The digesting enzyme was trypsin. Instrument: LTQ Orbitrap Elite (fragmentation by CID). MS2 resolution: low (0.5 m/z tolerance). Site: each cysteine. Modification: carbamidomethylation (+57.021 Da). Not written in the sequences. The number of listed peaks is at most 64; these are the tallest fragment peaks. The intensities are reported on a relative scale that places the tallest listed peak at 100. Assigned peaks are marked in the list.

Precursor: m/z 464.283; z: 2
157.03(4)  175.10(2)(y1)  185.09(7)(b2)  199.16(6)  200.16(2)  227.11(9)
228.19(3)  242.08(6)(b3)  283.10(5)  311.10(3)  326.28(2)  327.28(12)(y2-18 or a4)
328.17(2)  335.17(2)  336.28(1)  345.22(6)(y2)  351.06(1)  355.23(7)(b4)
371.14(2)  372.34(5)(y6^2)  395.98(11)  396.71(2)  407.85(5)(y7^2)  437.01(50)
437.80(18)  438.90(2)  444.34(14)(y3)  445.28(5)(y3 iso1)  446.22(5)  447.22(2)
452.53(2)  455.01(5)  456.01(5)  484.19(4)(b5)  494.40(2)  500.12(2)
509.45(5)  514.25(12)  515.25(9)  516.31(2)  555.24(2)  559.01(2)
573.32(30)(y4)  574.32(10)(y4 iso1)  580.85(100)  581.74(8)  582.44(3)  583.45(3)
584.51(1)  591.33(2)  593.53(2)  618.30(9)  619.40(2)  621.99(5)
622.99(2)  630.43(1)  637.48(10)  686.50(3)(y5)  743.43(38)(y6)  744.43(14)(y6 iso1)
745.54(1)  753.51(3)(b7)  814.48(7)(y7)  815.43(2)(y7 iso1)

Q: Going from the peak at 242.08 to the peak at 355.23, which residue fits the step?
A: Gap: 113.15 | Match: leucine or isoleucine (L/I) | Residue mass: 113.08

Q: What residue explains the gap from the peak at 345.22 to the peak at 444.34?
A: They sit 99.12 apart, and that matches valine (V) (residue mass 99.07).

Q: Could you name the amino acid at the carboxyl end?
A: R = arginine.

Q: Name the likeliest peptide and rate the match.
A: IAGLEVK(ac)R - 99%